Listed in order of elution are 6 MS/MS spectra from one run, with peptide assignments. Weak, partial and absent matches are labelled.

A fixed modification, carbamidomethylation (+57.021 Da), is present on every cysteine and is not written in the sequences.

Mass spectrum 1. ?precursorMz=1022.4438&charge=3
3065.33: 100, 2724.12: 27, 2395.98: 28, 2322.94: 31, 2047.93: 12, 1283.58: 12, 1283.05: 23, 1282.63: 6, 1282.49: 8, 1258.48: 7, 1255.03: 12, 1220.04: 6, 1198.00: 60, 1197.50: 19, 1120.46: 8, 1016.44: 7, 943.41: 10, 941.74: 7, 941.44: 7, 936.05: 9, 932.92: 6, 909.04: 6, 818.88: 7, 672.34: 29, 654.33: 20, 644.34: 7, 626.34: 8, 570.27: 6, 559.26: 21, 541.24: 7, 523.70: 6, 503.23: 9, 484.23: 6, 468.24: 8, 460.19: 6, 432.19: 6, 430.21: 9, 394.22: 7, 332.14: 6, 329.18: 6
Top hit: EIVCGIASEENDDFITVQGSDNCHNNK [low]
Assignments:
- prec, 3065.33
- y20, 2322.94
- b6, 672.34
- y24, 2724.12
- b5, 559.26
- b6-H2O, 654.33
- y21^2, 1197.50
- y25^3, 941.74
- b9-H2O, 941.44
- prec-H2O^3, 1016.44
- a6, 644.34
- b5-H2O, 541.24
- b4-H2O, 484.23
- int TVQ, 329.18

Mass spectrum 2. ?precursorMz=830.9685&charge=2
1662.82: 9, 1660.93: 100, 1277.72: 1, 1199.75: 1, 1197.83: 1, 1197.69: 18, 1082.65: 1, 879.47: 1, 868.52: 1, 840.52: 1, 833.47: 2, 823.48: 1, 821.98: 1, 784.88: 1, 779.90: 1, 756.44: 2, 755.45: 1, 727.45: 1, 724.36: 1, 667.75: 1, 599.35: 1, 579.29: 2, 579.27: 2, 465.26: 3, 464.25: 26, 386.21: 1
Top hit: LRDLTGVITIDPGYK [fairly high]
Precursor mass error: +1.7 ppm
Assignments:
- prec, 1660.93
- y4, 464.25
- b11, 1197.69
- y5, 579.27
- a8, 840.52
- b10, 1082.65
- b5, 599.35
- b8, 868.52

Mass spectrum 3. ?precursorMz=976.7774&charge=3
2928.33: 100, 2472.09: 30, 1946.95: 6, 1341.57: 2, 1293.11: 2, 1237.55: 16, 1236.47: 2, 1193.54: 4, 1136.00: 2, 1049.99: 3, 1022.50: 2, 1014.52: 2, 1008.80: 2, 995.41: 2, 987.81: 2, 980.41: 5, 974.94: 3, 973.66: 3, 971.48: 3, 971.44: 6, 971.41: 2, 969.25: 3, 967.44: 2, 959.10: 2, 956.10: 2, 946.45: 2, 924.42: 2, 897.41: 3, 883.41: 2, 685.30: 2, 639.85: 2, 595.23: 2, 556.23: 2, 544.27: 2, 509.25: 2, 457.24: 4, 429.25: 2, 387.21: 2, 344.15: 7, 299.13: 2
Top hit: ASANISDSSFGGAGGGEQADYGYLLHMPR [low]
Assignments:
- prec, 2928.33
- y24, 2472.09
- b4, 344.15
- b10, 980.41
- b5, 457.24
- y19^2, 974.94
- y25^2, 1293.11
- b6, 544.27
- y18^2, 946.45

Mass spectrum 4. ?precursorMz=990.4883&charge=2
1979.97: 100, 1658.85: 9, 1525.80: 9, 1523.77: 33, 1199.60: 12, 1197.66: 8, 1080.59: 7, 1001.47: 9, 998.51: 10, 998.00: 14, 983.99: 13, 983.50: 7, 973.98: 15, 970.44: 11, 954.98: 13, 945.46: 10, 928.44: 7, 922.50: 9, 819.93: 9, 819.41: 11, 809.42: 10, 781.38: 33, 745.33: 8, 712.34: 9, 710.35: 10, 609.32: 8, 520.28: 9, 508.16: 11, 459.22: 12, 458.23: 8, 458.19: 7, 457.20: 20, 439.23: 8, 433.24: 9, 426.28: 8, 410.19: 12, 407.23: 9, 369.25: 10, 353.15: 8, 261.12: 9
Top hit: NVENPQVYNIVSSELM[Oxidation]K [fairly high]
Precursor mass error: -2.5 ppm
Assignments:
- prec, 1979.97
- b7, 781.38
- y13, 1523.77
- b4, 457.20
- y10, 1199.60
- y14^2, 819.41
- y6, 710.35
- y7, 809.42
- y3, 407.23
- y8, 922.50
- int NPQV, 439.23

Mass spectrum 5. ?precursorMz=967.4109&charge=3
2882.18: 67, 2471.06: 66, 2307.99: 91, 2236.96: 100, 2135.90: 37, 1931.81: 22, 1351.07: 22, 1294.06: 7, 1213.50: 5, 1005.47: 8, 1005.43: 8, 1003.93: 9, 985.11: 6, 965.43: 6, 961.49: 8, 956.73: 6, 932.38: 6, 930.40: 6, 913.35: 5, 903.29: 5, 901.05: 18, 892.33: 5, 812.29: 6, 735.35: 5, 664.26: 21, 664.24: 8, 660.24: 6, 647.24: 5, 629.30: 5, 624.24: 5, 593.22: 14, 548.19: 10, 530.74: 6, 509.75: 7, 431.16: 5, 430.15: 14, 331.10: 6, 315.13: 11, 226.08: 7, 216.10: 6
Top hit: AENDYATEDFMM[Oxidation]WYVAEQREEEK [low]; alternatively AENDYATEDFM[Oxidation]MWYVAEQREEEK [very low]
Assignments for the first candidate:
- y17, 2236.96
- y18, 2307.99
- y19, 2471.06
- y16, 2135.90
- b6, 664.26
- b5, 593.22
- b4, 430.15
- b3, 315.13
- y15^2, 1003.93
- y8^2, 509.75
- b6-NH3, 647.24

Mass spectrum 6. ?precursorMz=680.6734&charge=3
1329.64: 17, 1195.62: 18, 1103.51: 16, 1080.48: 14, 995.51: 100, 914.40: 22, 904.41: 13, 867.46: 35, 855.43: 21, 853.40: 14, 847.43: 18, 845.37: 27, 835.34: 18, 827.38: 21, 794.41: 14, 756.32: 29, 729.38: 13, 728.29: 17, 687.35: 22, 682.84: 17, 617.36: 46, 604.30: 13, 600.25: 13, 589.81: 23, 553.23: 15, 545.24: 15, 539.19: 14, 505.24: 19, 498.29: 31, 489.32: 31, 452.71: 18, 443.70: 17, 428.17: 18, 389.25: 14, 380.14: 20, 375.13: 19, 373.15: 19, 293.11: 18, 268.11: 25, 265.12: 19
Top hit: VGDAAQMTASLGASYEVLTR [fairly high]
Precursor mass error: -0.5 ppm
Assignments:
- y9, 995.51
- y5, 617.36
- y7, 867.46
- b8-H2O, 756.32
- b9, 845.37
- y11-NH3^2, 589.81
- b10-H2O, 914.40
- b9-H2O, 827.38
- int SYE, 380.14
- y11, 1195.62
- y3, 389.25

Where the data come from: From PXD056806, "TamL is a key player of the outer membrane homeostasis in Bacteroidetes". Sample organism: Flavobacterium johnsoniae. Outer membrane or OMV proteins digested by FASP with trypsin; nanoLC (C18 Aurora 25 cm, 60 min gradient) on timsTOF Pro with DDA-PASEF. Conditions of this sample: medium: CYE medium. Digested with trypsin. Run on timsTOF Pro.